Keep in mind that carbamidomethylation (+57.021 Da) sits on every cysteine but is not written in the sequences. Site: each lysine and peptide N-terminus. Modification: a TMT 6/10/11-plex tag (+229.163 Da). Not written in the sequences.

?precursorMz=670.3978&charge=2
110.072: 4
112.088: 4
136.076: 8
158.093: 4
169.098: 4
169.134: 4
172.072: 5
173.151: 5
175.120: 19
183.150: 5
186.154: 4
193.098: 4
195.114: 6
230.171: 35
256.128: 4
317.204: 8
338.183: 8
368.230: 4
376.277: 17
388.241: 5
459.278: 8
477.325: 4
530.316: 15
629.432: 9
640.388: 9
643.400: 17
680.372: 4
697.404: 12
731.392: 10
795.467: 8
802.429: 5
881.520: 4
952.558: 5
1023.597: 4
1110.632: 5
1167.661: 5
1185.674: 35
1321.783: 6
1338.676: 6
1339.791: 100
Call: SAAALPASGPLR (secure, 99%)
PTMs: only the fixed ones; Chemical formula: C56[13C]4H103N16[15N]O17; Monoisotopic mass: 1338.7822 Da; Precursor error: -0.9 ppm; Bond coverage: 6 of 11; Protein match: Exodeoxyribonuclease III (xth, Q0KBW7); Protein's organism: Cupriavidus necator; Precursor neutral mass: 1338.781 Da; Order not fixed by the main ion series: P6-L11
Matched peaks: 112.088: Imm-R-17; 158.093: y1-17; 175.120: y1; 230.171: intact tag; 256.128: internal-PAS; 317.204: b1; 368.230: y3-17; 388.241: b2; 459.278: b3; 530.316: b4; 643.400: b5; 680.372: y7-17; 697.404: y7; 881.520: y9; 952.558: y10; 1023.597: y11; 1339.791: precursor

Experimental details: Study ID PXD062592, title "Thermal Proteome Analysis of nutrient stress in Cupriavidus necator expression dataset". Derived from Cupriavidus necator H16. Experimental condition: strain: H16; material: cells. Digestion: trypsin. Instrument used: Q Exactive. Multiply charged fragments may be listed at their singly charged m/z, since the data were charge-deconvoluted.